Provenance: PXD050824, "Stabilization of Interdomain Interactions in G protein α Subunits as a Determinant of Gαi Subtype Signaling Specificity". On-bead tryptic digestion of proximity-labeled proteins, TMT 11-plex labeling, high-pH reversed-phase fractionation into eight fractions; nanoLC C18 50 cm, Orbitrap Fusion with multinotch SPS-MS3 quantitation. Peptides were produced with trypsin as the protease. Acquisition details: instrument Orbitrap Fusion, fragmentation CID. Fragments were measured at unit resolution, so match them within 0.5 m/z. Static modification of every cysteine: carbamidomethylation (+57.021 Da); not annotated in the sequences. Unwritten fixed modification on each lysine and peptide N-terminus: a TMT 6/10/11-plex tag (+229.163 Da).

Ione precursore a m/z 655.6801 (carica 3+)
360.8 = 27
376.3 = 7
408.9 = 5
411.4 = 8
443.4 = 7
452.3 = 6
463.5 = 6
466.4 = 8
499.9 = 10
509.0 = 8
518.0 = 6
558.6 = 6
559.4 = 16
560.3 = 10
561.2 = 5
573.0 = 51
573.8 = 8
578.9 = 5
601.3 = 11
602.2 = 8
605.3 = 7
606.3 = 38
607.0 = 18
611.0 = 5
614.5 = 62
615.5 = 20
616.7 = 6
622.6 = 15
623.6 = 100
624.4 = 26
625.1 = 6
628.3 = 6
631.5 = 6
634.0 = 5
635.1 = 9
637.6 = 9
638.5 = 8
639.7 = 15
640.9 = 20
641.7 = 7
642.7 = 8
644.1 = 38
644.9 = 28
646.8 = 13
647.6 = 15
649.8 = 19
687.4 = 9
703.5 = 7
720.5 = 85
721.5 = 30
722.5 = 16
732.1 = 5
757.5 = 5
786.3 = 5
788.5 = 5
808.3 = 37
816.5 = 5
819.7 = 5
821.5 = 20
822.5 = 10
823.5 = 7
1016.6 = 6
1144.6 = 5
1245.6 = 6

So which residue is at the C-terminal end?
Residue: lysine (K).

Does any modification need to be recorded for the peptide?
No modifications to list.

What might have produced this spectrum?
QSHSFSLQTPCSK, confident

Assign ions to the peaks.
360.8,y4(2+)
376.3,y1
408.9,b5(2+)
411.4,y5(2+)
452.3,b6(2+)
463.5,y2
499.9,b7-18(2+)
509.0,b7(2+)
573.0,b8(2+)
605.3,y3-18
606.3,y3-17
614.5,b9-18(2+)
623.6,b9(2+) or y3
649.8,precursor-18(3+)
720.5,y4
721.5,y4+i
816.5,b5
821.5,y5
822.5,y5+i
1016.6,b7
1144.6,b8
1245.6,b9

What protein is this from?
Histone-lysine N-methyltransferase SETD2 (SETD2, Q9BYW2), residues 584 to 596.